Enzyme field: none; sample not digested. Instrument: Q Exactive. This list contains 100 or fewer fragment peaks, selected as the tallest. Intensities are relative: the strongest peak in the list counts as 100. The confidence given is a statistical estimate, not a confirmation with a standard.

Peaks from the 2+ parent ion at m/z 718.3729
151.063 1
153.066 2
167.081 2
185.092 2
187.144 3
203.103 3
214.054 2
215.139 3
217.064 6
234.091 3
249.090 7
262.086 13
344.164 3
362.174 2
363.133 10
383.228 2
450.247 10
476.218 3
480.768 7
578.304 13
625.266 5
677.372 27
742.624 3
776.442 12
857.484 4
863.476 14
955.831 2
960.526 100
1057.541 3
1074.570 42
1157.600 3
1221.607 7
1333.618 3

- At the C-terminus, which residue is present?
  Glycine, G.

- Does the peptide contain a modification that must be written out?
  Yes. To be listed: oxidation on M3.

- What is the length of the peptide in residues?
  It has 13 residues.

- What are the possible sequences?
  ITM[+15.9949]NPSVVQRAFG
Estimated probability: 99%

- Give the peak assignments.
  int PS-H2O = 167.081, int PS = 185.092, a2+ = 187.144, b2+ = 215.139, int M[+15.9949]N-CO = 234.091, int TM[+15.9949] = 249.090, int M[+15.9949]N = 262.086, b3-H2O+ = 344.164, b3+ = 362.174, int TM[+15.9949]N = 363.133, int PSVV = 383.228, y4+ = 450.247, b4+ = 476.218, y9++ = 480.768, y5+ = 578.304, y6+ = 677.372, y7+ = 776.442, y8+ = 863.476, y9+ = 960.526, y10-NH3+ = 1057.541, y10+ = 1074.570, y11-CH4SO+ = 1157.600, y11+ = 1221.607

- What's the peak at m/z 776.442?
  That's y7+ at m/z 776.442, in other words the last 7 residues (VVQRAFG), charge 1+.

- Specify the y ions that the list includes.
  y4, y5, y6, y7, y8, y9, y10 and y11.